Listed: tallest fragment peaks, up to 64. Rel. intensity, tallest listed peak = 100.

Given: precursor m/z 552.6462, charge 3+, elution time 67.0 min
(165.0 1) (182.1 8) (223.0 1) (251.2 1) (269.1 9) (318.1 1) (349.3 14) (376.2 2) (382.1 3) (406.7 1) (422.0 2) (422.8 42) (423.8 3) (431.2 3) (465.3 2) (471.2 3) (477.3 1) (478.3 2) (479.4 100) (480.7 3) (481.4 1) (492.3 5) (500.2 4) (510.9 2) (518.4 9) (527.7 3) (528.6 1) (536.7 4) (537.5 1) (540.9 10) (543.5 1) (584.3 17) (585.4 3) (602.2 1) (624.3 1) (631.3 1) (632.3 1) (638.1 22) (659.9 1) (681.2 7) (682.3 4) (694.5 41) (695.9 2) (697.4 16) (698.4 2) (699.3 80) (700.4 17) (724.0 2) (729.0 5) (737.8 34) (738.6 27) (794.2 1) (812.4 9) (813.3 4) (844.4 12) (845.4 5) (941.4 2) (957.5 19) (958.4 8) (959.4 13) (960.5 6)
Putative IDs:
#1 [TMT6plex]-SPGIIFIPGYLSY	almost certain
Calculated monoisotopic mass: 1654.9173 Da | Precursor error: -0.3 ppm | Cleavages seen: 8 of 12 | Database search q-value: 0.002 | From protein: Palmitoyl-protein thioesterase ABHD10, mitochondrial (ABHD10, Q9NUJ1) | Position in protein: 75-87 | Taxon: Homo sapiens | Measured neutral mass: 1654.917 Da
Marked peaks:
(165.0 1)(unknown) (182.1 8)(y1) (223.0 1)(unknown) (251.2 1)(unknown) (269.1 9)(y2) (318.1 1)(unknown) (349.3 14)(b5++) (376.2 2)(unknown) (382.1 3)(y3) (406.7 1)(unknown) (422.0 2)(unknown) (422.8 42)(b6++) (423.8 3)(unknown) (431.2 3)(unknown) (465.3 2)(unknown) (471.2 3)(b3) (477.3 1)(unknown) (478.3 2)(unknown) (479.4 100)(b7++) (480.7 3)(unknown) (481.4 1)(unknown) (492.3 5)(unknown) (500.2 4)(unknown) (510.9 2)(unknown) (518.4 9)(unknown) (527.7 3)(unknown) (528.6 1)(unknown) (536.7 4)(unknown) (537.5 1)(unknown) (540.9 10)(unknown) (543.5 1)(unknown) (584.3 17)(b4) (585.4 3)(b4 M+1) (602.2 1)(unknown) (624.3 1)(unknown) (631.3 1)(unknown) (632.3 1)(unknown) (638.1 22)(b10++) (659.9 1)(unknown) (681.2 7)(unknown) (682.3 4)(unknown) (694.5 41)(b11++) (695.9 2)(unknown) (697.4 16)(b5) (698.4 2)(b5 M+1) (699.3 80)(y6) (700.4 17)(y6 M+1) (724.0 2)(unknown) (729.0 5)(b12-H2O++) (737.8 34)(b12++) (738.6 27)(unknown) (794.2 1)(unknown) (812.4 9)(y7) (813.3 4)(y7 M+1) (844.4 12)(b6) (845.4 5)(b6 M+1) (941.4 2)(y8-H2O) (957.5 19)(b7) (958.4 8)(b7 M+1) (959.4 13)(y8) (960.5 6)(y8 M+1)

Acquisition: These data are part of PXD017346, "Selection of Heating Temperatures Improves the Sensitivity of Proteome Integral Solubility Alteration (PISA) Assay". The sample was sourced from Homo sapiens. Sample conditions: material: cell line lysate. The peptides come from proteins digested with trypsin. MS2 spectra: CID, acquired on Orbitrap Fusion. Low-resolution MS/MS; allow 0.5 m/z on fragment masses.